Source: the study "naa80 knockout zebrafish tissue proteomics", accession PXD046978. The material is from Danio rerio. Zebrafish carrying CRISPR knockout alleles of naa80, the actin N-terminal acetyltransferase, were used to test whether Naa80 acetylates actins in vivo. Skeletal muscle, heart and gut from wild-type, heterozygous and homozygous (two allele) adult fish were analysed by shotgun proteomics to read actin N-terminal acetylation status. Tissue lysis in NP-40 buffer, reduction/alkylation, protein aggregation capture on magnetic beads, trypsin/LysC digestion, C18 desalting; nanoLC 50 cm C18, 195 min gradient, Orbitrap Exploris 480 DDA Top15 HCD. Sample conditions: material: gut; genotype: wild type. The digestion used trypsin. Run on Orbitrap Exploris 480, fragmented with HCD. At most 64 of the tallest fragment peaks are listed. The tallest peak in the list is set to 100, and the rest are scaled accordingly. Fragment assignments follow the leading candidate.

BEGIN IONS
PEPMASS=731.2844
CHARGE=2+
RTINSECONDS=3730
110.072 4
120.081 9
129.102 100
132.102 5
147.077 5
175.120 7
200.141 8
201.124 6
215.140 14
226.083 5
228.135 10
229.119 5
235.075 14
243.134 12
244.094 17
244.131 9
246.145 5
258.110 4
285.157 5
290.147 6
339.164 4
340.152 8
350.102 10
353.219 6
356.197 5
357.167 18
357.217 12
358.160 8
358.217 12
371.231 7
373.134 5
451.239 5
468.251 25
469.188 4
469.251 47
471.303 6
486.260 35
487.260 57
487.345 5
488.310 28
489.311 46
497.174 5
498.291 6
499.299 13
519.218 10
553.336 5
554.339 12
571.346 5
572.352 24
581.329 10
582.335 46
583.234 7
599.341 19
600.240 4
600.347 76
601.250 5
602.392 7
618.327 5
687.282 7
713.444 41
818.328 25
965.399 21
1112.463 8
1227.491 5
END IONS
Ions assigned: 818.33 is y7, 965.40 is y8, 235.08 is b2, 519.22 is y4, 350.10 is b3, 120.08 is Imm-F, 1112.46 is y9, 175.12 is y1, 290.15 is y2, 497.17 is b4, 1227.49 is y10
Assignment: M(ox)SDFFSPDNDDR
Confidence: 90%
PTMs: oxidation on M1
Precursor mass error: +1.9 ppm
Matched intensity: 12%
Bonds covered: 7 of 11
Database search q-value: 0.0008
Protein match: ADP-ribose glycohydrolase MACROD2 isoform X1 (macrod2, A0A8M6Z9J2)
Species: Danio rerio
Precursor neutral mass: 1460.554 Da
Residues whose order the peaks leave open: M1-S2, S6-D8, N9-D10